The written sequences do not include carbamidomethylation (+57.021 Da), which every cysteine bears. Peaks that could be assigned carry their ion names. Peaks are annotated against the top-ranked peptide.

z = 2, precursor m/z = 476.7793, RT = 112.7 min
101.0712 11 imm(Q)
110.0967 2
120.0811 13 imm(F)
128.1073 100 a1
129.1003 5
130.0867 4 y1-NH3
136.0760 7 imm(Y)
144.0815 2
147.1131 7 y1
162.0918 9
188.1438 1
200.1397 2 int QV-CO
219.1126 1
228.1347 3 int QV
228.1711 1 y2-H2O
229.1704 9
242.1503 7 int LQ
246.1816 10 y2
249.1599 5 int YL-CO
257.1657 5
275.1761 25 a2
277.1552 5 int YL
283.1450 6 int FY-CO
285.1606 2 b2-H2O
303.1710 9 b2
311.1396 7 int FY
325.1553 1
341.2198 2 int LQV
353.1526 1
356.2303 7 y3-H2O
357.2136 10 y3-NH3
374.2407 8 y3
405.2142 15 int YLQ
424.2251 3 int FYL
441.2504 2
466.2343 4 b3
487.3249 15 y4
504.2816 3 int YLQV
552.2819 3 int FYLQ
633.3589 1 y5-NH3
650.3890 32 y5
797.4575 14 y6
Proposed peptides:
- [Acetyl]-LFYLQVK, highly likely
PTMs: acetylation on the N-terminus; Calculated monoisotopic mass: 951.5430 Da; Intensity explained: 90%; Backbone bonds with an ion: 6 of 6; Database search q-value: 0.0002; Residues whose order the peaks leave open: none

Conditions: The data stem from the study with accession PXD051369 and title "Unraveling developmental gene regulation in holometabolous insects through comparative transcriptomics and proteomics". The sample is from Bombyx mori. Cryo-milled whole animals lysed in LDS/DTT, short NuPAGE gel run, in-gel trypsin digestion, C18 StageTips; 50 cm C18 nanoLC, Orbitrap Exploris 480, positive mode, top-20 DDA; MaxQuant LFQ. Digestion was done with trypsin. Run on Orbitrap Exploris 480, fragmented with HCD.